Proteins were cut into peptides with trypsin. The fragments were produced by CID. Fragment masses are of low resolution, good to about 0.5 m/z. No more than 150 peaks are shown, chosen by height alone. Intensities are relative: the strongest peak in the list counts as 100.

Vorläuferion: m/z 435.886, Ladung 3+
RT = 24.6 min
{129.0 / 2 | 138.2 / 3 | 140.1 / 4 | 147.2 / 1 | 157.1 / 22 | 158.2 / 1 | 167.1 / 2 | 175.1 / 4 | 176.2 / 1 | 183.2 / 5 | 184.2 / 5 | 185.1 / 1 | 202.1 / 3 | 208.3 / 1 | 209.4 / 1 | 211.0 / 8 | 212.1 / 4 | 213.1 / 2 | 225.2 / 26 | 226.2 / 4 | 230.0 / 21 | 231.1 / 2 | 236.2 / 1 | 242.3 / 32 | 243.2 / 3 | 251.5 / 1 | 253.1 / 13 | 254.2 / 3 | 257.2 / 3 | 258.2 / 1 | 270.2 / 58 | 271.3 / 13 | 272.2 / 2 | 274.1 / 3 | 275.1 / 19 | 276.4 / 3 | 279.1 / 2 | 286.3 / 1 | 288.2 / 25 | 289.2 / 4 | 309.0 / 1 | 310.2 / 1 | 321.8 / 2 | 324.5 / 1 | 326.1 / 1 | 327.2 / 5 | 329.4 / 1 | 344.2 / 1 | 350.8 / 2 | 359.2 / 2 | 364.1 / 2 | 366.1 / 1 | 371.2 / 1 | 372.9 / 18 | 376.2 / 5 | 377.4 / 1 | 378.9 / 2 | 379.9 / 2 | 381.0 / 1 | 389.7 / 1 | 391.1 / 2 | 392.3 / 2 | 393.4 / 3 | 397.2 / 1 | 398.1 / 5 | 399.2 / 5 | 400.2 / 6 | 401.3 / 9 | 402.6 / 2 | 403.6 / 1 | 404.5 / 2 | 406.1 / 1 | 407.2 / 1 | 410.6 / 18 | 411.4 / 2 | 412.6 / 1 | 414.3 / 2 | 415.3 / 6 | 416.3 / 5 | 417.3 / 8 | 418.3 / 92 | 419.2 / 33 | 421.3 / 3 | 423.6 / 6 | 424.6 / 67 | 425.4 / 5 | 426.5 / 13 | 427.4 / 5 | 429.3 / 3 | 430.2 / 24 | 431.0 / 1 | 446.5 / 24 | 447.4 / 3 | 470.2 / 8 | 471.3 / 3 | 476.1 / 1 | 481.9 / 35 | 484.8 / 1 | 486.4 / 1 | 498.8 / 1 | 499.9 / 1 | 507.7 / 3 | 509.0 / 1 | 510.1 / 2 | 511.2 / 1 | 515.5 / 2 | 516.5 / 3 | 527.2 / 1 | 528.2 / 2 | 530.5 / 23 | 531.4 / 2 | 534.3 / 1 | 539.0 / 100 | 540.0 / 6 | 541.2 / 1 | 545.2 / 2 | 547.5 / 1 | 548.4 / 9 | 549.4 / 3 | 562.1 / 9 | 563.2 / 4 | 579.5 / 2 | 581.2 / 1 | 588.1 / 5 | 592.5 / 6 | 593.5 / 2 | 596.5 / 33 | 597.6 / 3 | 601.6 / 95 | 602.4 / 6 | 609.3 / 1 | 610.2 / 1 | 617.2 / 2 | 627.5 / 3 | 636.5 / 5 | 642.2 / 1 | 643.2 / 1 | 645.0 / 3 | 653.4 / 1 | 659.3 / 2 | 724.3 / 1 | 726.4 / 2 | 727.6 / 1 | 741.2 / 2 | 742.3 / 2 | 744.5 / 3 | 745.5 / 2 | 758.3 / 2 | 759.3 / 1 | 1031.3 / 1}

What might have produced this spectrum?
NDNAFPVTGDKK
Conf.: confident

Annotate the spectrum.
y2 at 275.1, y5 at 548.4, y7 at 744.5, y7^2+ at 372.9, y8^2+ at 446.5, y9^2+ at 481.9, y10^2+ at 539.0, y11^2+ at 596.5, b2 at 230.0, b5 at 562.1, b6 at 659.3, a2 at 202.1, y5 isotope at 549.4, b5 isotope at 563.2, y7 isotope at 745.5

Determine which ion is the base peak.
At m/z 539.0 the ion is y10^2+, which denotes the last 10 residues (NAFPVTGDKK), charge 2+.

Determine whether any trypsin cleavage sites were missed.
Missed cleavage count: 1; located after K11.

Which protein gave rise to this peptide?
beta-N-acetylhexosaminidase (SAMN02745229_01788, A0A1M5YXQ4, Butyrivibrio fibrisolvens), residues 448 to 459.